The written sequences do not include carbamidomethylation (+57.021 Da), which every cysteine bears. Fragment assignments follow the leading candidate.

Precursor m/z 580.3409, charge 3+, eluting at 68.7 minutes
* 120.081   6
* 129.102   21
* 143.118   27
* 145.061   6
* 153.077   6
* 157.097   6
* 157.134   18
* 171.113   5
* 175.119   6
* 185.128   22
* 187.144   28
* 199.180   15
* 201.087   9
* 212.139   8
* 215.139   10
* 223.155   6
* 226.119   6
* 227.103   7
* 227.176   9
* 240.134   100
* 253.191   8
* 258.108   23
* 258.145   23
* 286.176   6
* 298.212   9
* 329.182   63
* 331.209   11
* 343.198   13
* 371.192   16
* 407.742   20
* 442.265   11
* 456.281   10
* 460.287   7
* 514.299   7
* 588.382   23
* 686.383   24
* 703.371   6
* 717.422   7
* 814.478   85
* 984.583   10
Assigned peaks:
- 588.382: y(5)
- 717.422: y(6) +E
- 814.478: y(7) +P
- 407.742: y(7)^2
- 984.583: y(9) +GI
- 145.061: b(1) +[+43.0058]-T
- 258.145: b(2) +I
- 329.182: b(3) +A
- 442.265: b(4) +I
- 129.102: y(1)-18
- 240.134: b(2)-18
- 143.118: int(GI-28)
- 157.134: int(IA-28)
- 171.113: int(GI)
- 185.128: int(IA)
- 187.144: int(LT-28)
- 199.180: int(II-28)
- 201.087: int(AE)
- 215.139: int(LT)
- 227.103: int(PE)
- 227.176: int(II)
- 258.108: int(AEG)
- 286.176: int(ALT)
- 298.212: int(IAI)
- 371.192: int(IAEG)
Peptide call: [+43.0058]-TIAIIAEGIPEALTRK 99%
Modified residues: carbamylation on the N-terminus
Molecular formula: C77H135N21O24
Theoretical neutral mass: 1737.9989 Da
Precursor error: +1.1 ppm
Cleavages seen: 8 of 15
Source protein: ATP-citrate synthase (ACLY, P53396)
Position in protein: 593-608
Precursor neutral mass: 1738.001 Da

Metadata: The analysed material came from Homo sapiens. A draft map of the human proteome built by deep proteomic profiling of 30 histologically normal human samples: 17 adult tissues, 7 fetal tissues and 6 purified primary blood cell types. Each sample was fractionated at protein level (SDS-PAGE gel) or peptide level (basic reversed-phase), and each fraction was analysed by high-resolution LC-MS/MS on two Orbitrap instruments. The sample: clinical group: histologically normal; time: fetal; material: testis; extract: basic reversed-phase peptide fractionation; method: basic reversed-phase fractionation, LTQ Orbitrap Elite; fraction: 13. The peptides come from proteins digested with trypsin. Frag. method: HCD.